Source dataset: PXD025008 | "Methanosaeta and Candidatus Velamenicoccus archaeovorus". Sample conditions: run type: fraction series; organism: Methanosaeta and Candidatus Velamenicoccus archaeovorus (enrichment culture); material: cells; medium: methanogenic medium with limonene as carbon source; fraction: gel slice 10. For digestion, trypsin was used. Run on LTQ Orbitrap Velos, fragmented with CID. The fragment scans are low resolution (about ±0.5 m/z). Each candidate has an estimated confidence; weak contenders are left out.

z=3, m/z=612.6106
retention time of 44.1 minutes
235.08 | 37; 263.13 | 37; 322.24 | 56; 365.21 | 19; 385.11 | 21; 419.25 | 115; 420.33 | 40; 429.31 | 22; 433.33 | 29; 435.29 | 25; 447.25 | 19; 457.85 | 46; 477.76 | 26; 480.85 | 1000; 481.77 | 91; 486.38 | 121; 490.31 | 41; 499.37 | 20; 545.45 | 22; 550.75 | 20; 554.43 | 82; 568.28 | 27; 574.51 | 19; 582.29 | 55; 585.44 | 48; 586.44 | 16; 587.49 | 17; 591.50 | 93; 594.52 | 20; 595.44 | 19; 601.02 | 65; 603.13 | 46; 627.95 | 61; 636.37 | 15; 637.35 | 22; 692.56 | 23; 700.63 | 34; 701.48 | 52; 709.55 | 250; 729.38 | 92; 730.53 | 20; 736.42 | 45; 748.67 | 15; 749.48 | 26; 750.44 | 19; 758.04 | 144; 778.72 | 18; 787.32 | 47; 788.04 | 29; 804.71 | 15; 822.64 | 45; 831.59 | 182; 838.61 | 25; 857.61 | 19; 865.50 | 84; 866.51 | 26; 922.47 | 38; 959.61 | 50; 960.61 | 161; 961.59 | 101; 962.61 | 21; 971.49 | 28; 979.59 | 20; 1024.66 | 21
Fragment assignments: a2 (235.08); b2 (263.13); y2 (322.24); b3 (419.25); b3 isotope (420.33); y6^2 (429.31); b7^2 (433.33); y3 (435.29); y7^2 (457.85); y8^2 (486.38); b9^2 (490.31); b10^2 (554.43); y4 (582.29); b11^2 (627.95); b12^2 (701.48); y12^2 (709.55); y5 (729.38); y5 isotope (730.53); b6 (736.42); b13^2 (758.04); y13^2 (787.32); b14^2 (831.59); b7 (865.50); b7 isotope (866.51); b8 (922.47); y8 (971.49); b9 (979.59)
Best match: DFRPGYEGGQM(ox)M(ox)LFR
Confidence: firm
Mods: oxidation on M11 and oxidation on M12
Monoisotopic mass: 1834.8131 Da
Precursor error: -1.7 ppm
Cleavages seen: 11 of 14
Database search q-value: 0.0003
Observed mass: 1834.810 Da
Order not fixed by the main ion series: D1-F2, P4-Y6